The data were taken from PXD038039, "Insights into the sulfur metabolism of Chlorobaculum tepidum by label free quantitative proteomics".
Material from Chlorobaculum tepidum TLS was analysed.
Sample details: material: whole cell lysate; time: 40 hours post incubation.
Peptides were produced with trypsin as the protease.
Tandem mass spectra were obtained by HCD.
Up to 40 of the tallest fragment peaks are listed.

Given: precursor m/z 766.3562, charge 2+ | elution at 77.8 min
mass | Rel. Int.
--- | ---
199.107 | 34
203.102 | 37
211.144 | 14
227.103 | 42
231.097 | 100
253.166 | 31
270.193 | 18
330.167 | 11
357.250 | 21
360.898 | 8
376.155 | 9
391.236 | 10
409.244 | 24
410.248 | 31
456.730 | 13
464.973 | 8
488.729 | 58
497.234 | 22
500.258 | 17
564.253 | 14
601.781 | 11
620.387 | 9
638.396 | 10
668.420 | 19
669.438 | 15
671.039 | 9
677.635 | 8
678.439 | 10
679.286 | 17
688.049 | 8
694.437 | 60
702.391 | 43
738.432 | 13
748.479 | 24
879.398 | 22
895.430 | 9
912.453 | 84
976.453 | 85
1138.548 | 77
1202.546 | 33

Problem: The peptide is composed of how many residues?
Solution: Length: 13 residues.

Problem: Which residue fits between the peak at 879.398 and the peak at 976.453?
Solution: The interval measures 97.055 and matches proline (P), residue mass 97.053.

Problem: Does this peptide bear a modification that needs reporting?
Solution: Yes. To report: oxidation on M10.

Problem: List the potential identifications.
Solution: TEVPEPSLDM[+15.9949]NQR (confidence 0.99)

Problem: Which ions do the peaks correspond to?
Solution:
203.102,a(2)
231.097,b(2)
330.167,b(3)
376.155,internal LDM[+15.9949]
456.730,y(8)-CH4SO^2
488.729,y(8)^2
500.258,y(4)-CH4SO
564.253,y(4)
601.781,y(10)^2
679.286,y(5)
879.398,y(7)
912.453,y(8)-CH4SO
976.453,y(8)
1138.548,y(10)-CH4SO
1202.546,y(10)